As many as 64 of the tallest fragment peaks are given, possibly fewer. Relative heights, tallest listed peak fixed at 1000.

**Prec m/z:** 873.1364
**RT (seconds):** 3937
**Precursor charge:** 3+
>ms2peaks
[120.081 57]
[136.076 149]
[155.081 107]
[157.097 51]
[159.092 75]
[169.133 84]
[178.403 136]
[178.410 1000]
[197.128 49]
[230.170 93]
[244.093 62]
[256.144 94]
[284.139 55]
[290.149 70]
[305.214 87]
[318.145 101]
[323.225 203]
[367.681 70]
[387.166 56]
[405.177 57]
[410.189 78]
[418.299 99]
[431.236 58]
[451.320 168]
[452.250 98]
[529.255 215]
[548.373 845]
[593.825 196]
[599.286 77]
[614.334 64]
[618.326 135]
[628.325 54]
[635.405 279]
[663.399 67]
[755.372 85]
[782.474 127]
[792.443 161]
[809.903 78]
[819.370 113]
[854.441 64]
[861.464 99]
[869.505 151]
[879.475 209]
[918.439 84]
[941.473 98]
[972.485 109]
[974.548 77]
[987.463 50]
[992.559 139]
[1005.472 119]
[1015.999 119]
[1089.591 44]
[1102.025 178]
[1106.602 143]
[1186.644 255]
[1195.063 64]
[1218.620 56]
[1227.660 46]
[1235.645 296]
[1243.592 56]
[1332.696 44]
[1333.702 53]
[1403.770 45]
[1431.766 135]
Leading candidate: [TMTpro]-LSGTESLNEPVPGYSFSPK[TMTpro]
Probability correct: 99%
Molecular formula: C106[13C]14H187N23[15N]4O37 | Monoisotopic mass: 2616.3932 Da | Precursor error: -2.2 ppm | Protein match: CWF19-like protein 1 (CWF19L1, Q69YN2) | Protein positions: 113-131 | Protein's organism: Homo sapiens | Residues the ladder does not order: S2-T4, G13-Y14
Ion assignments: 451.320 (y1), 548.373 (y2), 635.405 (y3), 782.474 (y4), 869.505 (y5), 1089.591 (y7), 1186.644 (y8), 593.825 (y8++), 418.299 (b1), 663.399 (b4), 792.443 (b5), 879.475 (b6), 992.559 (b7), 1106.602 (b8), 1235.645 (b9), 1332.696 (b10), 1431.766 (b11), 861.464 (b6-H2O), 974.548 (b7-H2O), 1218.620 (b9-NH3), 1403.770 (a11), 155.081 (int. PG), 169.133 (int. PV-CO), 197.128 (int. PV), 244.093 (int. NE), 318.145 (int. PGY), 405.177 (int. PGYS), 120.081 (immonium F), 136.076 (immonium Y), 305.214 (whole tag), 1333.702 (b10 13C)

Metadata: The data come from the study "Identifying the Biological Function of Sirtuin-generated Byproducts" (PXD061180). Organism: Homo sapiens. Experimental condition: strain: HCT116; material: cell lysate; extract: soluble fraction after 48-58 °C heat gradient; multiplexed treatments: water control, O-acetyl-ADP-ribose, ADP-ribose, nicotinamide, NAD, AMP (1 mM each). The proteins underwent trypsin digestion. Which instrument and fragmentation? Orbitrap Fusion Lumos and HCD.